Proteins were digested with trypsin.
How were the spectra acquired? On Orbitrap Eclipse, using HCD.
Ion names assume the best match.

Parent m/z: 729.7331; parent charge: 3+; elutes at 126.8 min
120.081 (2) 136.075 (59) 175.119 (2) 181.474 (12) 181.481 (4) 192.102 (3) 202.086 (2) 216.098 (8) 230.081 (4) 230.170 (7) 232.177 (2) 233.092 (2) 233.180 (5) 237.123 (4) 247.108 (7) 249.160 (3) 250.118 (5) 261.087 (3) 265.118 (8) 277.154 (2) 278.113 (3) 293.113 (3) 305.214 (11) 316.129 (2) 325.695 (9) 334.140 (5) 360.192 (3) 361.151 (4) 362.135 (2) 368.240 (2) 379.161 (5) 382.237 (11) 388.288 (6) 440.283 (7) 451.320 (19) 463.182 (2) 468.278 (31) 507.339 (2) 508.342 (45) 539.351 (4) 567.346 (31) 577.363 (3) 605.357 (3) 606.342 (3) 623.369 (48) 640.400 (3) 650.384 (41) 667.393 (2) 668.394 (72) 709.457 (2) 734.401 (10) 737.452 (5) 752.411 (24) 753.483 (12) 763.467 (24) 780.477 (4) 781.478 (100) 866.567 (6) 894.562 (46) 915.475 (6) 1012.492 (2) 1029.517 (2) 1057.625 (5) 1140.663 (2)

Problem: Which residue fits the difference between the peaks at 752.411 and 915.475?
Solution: A residue mass of 163.063, that of tyrosine (Y), matches the observed gap of 163.064.

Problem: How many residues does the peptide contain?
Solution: Number of residues: 13.

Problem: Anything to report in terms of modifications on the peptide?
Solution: Yes. To be listed: a TMTpro tag on the N-terminus, deamidation on N11 and a TMTpro tag on K13.

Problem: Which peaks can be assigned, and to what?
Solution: {"451.320": "y1", "508.342": "y2", "623.369": "y3", "752.411": "y4", "915.475": "y5", "1029.517": "y6", "468.278": "b1", "567.346": "b2", "668.394": "b3", "781.478": "b4", "894.562": "b5", "1057.625": "b6", "605.357": "y3-H2O", "606.342": "y3-NH3", "734.401": "y4-H2O", "1012.492": "y6-NH3", "650.384": "b3-H2O", "763.467": "b4-H2O", "1140.663": "b7-H2O", "440.283": "a1", "539.351": "a2", "640.400": "a3", "753.483": "a4", "866.567": "a5", "216.098": "TN internal", "237.123": "YT-CO internal", "247.108": "YT-H2O internal", "249.160": "IY-CO internal", "250.118": "NY-CO internal", "265.118": "YT internal", "277.154": "IY internal", "278.113": "NY internal", "293.113": "YE internal", "361.151": "YTN-H2O internal", "379.161": "YTN internal", "136.075": "Imm-Y", "305.214": "intact tag"}

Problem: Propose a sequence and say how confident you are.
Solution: (+304.21)-YVTLIYTNYEN(+0.98)GK(+304.21) (very high, 99%)

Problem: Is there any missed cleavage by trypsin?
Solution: None present.

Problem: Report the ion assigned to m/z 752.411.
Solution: m/z 752.411 is assigned as y4, that is, the last 4 residues (ENGK), charge 1+.

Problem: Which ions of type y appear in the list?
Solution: y1, y2, y3, y4, y5 and y6.

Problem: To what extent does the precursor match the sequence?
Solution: From the calculated m/z, 729.7325, an error of +0.8 ppm follows.